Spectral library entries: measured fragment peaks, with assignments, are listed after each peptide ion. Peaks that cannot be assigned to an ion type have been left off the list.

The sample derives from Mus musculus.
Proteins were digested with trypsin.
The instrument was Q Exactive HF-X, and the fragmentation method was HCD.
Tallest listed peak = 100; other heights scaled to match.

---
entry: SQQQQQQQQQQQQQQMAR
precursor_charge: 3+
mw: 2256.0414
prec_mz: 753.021
data:
- [158.092, 3.31, "y1-NH3"]
- [175.119, 44.31, "y1"]
- [198.088, 3.42, "b2-H2O"]
- [199.071, 6.23, "b2-NH3"]
- [216.098, 58.15, "b2"]
- [246.156, 46.66, "y2"]
- [257.125, 100.00, "internal QQ"]
- [344.157, 34.64, "b3"]
- [377.197, 46.19, "y3"]
- [385.183, 56.69, "internal QQQ"]
- [455.189, 14.39, "b4-NH3"]
- [472.215, 32.89, "b4"]
- [505.255, 46.85, "y4"]
- [513.243, 28.27, "internal QQQQ"]
- [583.249, 20.67, "b5-NH3"]
- [600.274, 34.28, "b5"]
- [633.314, 66.75, "y5"]
- [728.331, 23.24, "b6"]
- [761.372, 67.87, "y6"]
- [839.366, 12.21, "b7-NH3"]
- [856.396, 15.04, "b7"]
- [872.406, 19.45, "y7-NH3"]
- [889.430, 76.51, "y7"]
- [967.424, 8.47, "b8-NH3"]
- [984.451, 12.22, "b8"]
- [1000.460, 20.09, "y8-NH3"]
- [1017.489, 65.09, "y8"]
- [1112.500, 8.15, "b9"]
- [1128.526, 17.63, "y9-NH3"]
- [1145.548, 44.90, "y9"]
- [1256.580, 12.66, "y10-NH3"]
- [1273.605, 23.08, "y10"]
- [1401.656, 6.08, "y11"]
- [1529.712, 2.48, "y12"]
- [1657.772, 2.02, "y13"]
Confidence: secure

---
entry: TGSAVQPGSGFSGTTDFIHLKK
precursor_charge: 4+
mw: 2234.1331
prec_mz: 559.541
data:
- [155.081, 33.45, "internal PG"]
- [159.077, 49.71, "b2"]
- [171.113, 18.03, "internal AV"]
- [228.097, 56.54, "b3-H2O"]
- [246.108, 37.40, "b3"]
- [251.150, 28.54, "internal IH"]
- [275.207, 41.85, "y2"]
- [299.135, 100.00, "b4-H2O"]
- [317.146, 84.38, "b4"]
- [388.219, 55.37, "a5"]
- [388.291, 31.84, "y3"]
- [398.205, 40.87, "b5-H2O"]
- [416.214, 73.34, "b5"]
- [525.352, 64.01, "y4"]
- [526.262, 20.80, "b6-H2O"]
- [544.274, 24.73, "b6"]
- [623.843, 36.25, "y11^2"]
- [638.434, 17.96, "y5"]
- [697.368, 11.16, "y12^2"]
- [725.884, 19.54, "y13^2"]
- [769.404, 19.09, "y14^2"]
- [785.505, 32.59, "y6"]
- [797.908, 15.59, "y15^2"]
- [837.435, 27.39, "y16-H2O^2"]
- [846.441, 64.11, "y16^2"]
- [900.528, 29.42, "y7"]
- [972.470, 13.39, "b20-NH3^2"]
- [1001.583, 32.32, "y8"]
- [1102.619, 14.77, "y9"]
- [1159.636, 27.03, "y10"]
- [1246.676, 35.25, "y11"]
Confidence: secure